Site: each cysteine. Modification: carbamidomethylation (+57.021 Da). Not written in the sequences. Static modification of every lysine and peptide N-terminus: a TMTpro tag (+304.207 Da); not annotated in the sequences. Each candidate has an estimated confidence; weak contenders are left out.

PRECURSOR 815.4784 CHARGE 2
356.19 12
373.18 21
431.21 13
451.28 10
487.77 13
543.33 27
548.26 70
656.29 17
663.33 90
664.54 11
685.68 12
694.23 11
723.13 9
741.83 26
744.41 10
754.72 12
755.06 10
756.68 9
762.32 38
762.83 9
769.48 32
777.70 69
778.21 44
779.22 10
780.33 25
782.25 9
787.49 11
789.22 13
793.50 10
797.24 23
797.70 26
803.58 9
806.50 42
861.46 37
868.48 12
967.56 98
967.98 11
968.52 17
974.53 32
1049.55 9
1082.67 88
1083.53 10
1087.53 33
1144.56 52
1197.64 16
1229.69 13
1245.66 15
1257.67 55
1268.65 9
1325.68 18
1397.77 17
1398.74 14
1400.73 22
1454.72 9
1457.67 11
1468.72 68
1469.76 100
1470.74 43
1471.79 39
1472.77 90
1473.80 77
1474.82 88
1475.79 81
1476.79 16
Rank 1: GADDVVLLGIPTR, probability 0.99
Modified residues: only the fixed ones
Formula: C66[13C]7H125N17[15N]2O22
Calculated mass: 1628.9422 Da
Matched intensity: 42%
Backbone bonds with an ion: 10 of 12
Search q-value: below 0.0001
Protein: Bifunctional protein PyrR (pyrR, A0A291Q3K4)
Protein positions: 38-50
Marked peaks: 373.18: y3; 543.33: y5; 656.29: y6; 769.48: y7; 868.48: y8; 967.56: y9; 1082.67: y10; 1197.64: y11; 1268.65: y12; 548.26: b3; 663.33: b4; 762.32: b5; 861.46: b6; 974.53: b7; 1087.53: b8; 1144.56: b9; 1257.67: b10; 356.19: y3-NH3; 744.41: b5-H2O; 1229.69: a10; 806.50: precursor-H2O++; 1083.53: y10 M+1

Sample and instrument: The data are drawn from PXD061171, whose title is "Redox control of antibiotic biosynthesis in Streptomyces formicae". Organism of origin: Streptomyces formicae. Conditions of this sample: material: whole-cell biomass; medium: SFM agar; time: 5 days growth. Enzyme used for proteolysis: trypsin. The measurements used Orbitrap Eclipse as the mass spectrometer and CID for fragmentation. Fragment m/z values are accurate only to about 0.5.